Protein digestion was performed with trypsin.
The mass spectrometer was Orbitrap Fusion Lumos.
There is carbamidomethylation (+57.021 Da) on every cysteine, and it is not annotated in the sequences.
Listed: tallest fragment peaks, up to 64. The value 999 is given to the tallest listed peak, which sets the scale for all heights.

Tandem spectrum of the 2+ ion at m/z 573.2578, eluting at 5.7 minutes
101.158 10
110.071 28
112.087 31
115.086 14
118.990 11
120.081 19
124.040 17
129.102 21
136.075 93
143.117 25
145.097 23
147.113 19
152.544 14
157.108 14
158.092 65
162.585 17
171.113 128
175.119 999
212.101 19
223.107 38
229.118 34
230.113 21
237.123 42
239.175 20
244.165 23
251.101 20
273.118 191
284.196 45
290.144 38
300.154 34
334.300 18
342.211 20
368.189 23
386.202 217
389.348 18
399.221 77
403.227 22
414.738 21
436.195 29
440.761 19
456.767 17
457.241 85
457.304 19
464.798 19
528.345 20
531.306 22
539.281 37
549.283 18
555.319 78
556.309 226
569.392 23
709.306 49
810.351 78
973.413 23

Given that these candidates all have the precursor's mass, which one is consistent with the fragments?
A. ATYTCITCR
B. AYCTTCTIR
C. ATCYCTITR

Answer: A
The b and y ion matches total 6 for A, 2 for B and 2 for C.

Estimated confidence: 0.99
Matched peaks: 175.119 [y1] | 136.075 [immonium Y] | 810.351 [y6] | 158.092 [y1-NH3] | 709.306 [y5] | 112.087 [immonium R-NH3] | 436.195 [y3] | 145.097 [a2] | 973.413 [y7] | 549.283 [y4] | 157.108 [y1-H2O]